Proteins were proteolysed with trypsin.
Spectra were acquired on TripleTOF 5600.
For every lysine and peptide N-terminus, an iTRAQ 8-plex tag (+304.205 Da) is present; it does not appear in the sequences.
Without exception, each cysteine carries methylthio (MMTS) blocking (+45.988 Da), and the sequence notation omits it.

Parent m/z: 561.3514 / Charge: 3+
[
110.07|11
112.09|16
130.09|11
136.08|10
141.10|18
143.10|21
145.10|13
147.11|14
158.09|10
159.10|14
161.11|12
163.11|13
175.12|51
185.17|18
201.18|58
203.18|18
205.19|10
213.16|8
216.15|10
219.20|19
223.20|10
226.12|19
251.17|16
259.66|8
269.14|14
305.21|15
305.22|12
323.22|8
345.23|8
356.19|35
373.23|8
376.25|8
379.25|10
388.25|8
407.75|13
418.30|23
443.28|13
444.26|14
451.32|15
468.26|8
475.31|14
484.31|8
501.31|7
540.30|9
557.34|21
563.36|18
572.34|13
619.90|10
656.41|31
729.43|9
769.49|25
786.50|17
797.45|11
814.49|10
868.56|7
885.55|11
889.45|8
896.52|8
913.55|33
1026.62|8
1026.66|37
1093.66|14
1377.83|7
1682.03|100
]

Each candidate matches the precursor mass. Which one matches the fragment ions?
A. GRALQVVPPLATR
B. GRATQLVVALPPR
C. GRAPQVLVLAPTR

Candidate C: GRAPQVLVLAPTR.

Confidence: very high
What each peak is: 112.09 -> immonium R-NH3 | 158.09 -> y1-NH3 | 175.12 -> y1 | 356.19 -> y3-NH3 | 376.25 -> y7-H2O²⁺ | 407.75 -> b5²⁺ | 444.26 -> y4 | 501.31 -> b2-NH3 | 557.34 -> y5 | 563.36 -> b8²⁺ | 572.34 -> b3-NH3 | 619.90 -> b9²⁺ | 656.41 -> y6 | 769.49 -> y7 | 797.45 -> b5-NH3 | 814.49 -> b5 | 868.56 -> y8 | 896.52 -> b6-NH3 | 913.55 -> b6 | 1026.62 -> b7 | 1093.66 -> y10